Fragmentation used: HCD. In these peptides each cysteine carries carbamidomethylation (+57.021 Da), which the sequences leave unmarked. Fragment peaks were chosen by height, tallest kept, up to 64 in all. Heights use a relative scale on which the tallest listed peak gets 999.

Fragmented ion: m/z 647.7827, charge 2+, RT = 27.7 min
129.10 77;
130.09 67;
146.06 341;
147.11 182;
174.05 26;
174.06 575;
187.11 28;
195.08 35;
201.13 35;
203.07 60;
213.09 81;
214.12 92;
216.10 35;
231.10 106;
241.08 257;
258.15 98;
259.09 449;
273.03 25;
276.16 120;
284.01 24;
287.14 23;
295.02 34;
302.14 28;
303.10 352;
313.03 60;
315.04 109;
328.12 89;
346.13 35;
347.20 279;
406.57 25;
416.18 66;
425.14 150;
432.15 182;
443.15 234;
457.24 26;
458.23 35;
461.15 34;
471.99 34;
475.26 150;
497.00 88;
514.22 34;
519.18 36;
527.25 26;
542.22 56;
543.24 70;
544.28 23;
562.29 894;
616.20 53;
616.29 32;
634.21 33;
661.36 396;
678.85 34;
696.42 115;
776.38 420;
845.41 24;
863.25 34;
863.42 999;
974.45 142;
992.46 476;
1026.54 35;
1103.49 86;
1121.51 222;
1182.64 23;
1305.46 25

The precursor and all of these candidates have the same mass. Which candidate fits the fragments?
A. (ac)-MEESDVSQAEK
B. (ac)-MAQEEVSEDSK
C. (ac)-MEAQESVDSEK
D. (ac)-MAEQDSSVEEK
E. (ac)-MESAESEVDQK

A. Ion matches (b and y): 15 for A, 3 for B, 6 for C, 4 for D and 5 for E.

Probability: 0.99
Peak annotations:
129.10 → y1-H2O
130.09 → y1-NH3
146.06 → a1
147.11 → y1
174.06 → b1
187.11 → internal-VS
203.07 → internal-SD
216.10 → internal-SQ
231.10 → internal-EE-CO
241.08 → internal-EE-H2O
258.15 → y2-H2O
259.09 → internal-EE
276.16 → y2
287.14 → internal-SQA
302.14 → internal-SDV
303.10 → b2
328.12 → internal-EES-H2O
346.13 → internal-EES
347.20 → y3
416.18 → internal-SQAE
432.15 → b3
457.24 → y4-H2O
458.23 → y4-NH3
461.15 → internal-EESD
475.26 → y4
519.18 → b4
544.28 → y5-H2O
562.29 → y5
616.20 → b5-H2O
634.21 → b5
661.36 → y6
776.38 → y7
845.41 → y8-H2O
863.42 → y8
974.45 → y9-H2O
992.46 → y9
1103.49 → y10-H2O
1121.51 → y10